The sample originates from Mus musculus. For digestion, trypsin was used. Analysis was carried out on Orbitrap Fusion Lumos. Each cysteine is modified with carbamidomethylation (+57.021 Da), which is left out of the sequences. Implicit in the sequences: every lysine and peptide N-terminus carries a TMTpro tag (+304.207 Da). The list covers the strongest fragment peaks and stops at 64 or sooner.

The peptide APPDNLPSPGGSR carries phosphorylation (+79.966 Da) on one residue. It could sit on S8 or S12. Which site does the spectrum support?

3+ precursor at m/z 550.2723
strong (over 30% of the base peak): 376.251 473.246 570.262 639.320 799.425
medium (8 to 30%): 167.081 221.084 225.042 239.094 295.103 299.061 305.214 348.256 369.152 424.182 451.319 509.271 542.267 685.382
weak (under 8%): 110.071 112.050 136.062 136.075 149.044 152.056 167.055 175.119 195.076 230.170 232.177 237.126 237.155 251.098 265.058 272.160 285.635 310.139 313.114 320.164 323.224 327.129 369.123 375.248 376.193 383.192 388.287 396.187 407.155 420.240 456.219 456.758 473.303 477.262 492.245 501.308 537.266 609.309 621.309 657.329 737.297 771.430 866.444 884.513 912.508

The modification sits at S8, so the peptide is APPDNLPS[Phospho]PGGSR. It is S8, and not S12, that fits y5²⁺ at 237.126, y4 at 376.193 and y5 at 473.246.

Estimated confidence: almost certain
Matched peaks: 175.119 is y1, 237.126 is y5²⁺, 265.058 is int PS[Phospho], 305.214 is tag ion, 310.139 is int PPD, 320.164 is y7-H3PO4²⁺, 327.129 is int PDN, 348.256 is a1, 369.152 is y7²⁺, 376.193 is y4, 376.251 is b1, 424.182 is int PPDN, 456.219 is y5-NH3, 473.246 is y5, 473.303 is b2, 537.266 is int PPDNL, 542.267 is y6-H3PO4, 639.320 is y7-H3PO4, 685.382 is b4, 737.297 is y7, 771.430 is a5, 799.425 is b5, 866.444 is y9-H3PO4, 884.513 is a6, 912.508 is b6